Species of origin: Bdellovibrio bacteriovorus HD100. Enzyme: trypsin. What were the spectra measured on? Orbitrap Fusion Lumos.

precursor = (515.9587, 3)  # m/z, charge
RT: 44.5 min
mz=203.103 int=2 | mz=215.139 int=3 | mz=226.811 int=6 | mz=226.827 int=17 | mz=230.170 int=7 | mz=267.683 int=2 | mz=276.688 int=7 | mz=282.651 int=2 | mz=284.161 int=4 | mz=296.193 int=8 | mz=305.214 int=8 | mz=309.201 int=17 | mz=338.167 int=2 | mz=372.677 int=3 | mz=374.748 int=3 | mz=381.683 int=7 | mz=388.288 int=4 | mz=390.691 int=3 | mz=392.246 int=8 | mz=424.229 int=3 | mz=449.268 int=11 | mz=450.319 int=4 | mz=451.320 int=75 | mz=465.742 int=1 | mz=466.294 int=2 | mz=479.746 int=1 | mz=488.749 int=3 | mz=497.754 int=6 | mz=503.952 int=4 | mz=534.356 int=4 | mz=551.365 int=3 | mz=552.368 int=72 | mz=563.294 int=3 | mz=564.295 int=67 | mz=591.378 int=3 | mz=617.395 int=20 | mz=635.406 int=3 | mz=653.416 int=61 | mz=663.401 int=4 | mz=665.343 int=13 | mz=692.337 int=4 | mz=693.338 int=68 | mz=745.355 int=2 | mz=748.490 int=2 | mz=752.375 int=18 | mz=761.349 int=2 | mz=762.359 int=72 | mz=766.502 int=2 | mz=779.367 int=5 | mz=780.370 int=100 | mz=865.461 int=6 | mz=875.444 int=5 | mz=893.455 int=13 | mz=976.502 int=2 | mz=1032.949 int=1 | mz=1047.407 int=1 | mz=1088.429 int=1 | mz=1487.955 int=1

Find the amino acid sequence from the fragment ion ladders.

Precursor m/z = 515.9587, charge = 3+, neutral mass = 1544.854 Da.

y ladder, read from the C-terminal end, beginning with water plus a proton (19.018):
y1 451.320: +432.302 = K(+304.21)
y2 552.368: +101.048 = T
y3 653.416: +101.048 = T
y4 766.502: +113.086 = L/I
Remaining mass between the last y ion and MH+: 779.36 = unidentified residues

b series, N-terminal residue first, counted from a proton (1.007):
b1 392.246: +391.239 = S with the terminal +304.21
b2 449.268: +57.022 = G
b3 564.295: +115.027 = D
b4 693.338: +129.043 = E
b5 780.370: +87.032 = S
b6 893.455: +113.085 = L/I
Subtract the last b ion from the whole peptide (MH+, less water): 634.40 = unidentified residues

It matches [TMTpro]-SGDESLTTK[TMTpro], which is 1544.854 Da by calculation. The ladders do not distinguish L from I.

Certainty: firm, 99%
Fragment assignments:
780.37  b5
451.32  y1
762.36  b5-H2O
552.37  y2
693.34  b4
564.30  b3
653.42  y3
752.38  a5
893.46  b6
665.34  a4
449.27  b2
305.21  cleaved tag
392.25  b1
276.69  y2^2
865.46  a6
875.44  b6-H2O
534.36  y2-H2O
635.41  y3-H2O
215.14  internal-LT
374.75  y4-H2O^2
267.68  y2-H2O^2
766.50  y4
203.10  internal-TT
748.49  y4-H2O